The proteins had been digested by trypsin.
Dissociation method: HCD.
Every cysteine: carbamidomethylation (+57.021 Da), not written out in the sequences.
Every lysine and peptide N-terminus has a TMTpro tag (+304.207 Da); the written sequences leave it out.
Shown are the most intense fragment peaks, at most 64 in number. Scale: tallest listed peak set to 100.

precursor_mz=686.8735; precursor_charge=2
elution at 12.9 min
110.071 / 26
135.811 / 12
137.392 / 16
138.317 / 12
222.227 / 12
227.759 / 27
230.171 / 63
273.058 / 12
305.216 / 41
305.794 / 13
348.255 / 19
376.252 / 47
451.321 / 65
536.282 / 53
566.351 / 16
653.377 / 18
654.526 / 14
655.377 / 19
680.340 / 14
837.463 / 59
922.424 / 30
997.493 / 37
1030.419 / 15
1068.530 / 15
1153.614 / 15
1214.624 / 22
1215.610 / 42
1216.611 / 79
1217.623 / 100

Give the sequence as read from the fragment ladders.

The precursor has m/z 686.8735 and charge 2+, which gives a neutral mass of 1371.732 Da.

Series: y; read from: C-terminus; start: water plus a proton (19.018):
y1 451.321: +432.303 = K(+304.21)
y2 566.351: +115.030 = D
y3 653.377: +87.026 = S
y5 837.463: +184.086 = possibly P + S (order not shown)
y6 997.493: +160.030 = C(+57.02)
Going from the last y ion to the whole peptide (MH+): 375.25 = A with the terminal +304.21

Reading the b ions from the N-terminus, with a proton (1.007) as the start:
b1 376.252: +375.245 = A with the terminal +304.21
b2 536.282: +160.030 = C(+57.02)
b(n) 922.424: +386.142 = a gap that this step does not resolve
Delta (MH+ - H2O - last b): 432.31 = K(+304.21)

What the steps support is AC{184.086}SDK; they leave the rest open.

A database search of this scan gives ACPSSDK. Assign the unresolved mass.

The gap of 184.086 is PS, calculated 184.085.
Total: 1371.731 Da calculated, 1371.732 Da from the precursor.

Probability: 98%
Fragment annotation: y1 = 451.321; y2 = 566.351; y3 = 653.377; y5 = 837.463; y6 = 997.493; b1 = 376.252; b2 = 536.282; b6 = 922.424; a1 = 348.255; intact tag = 305.216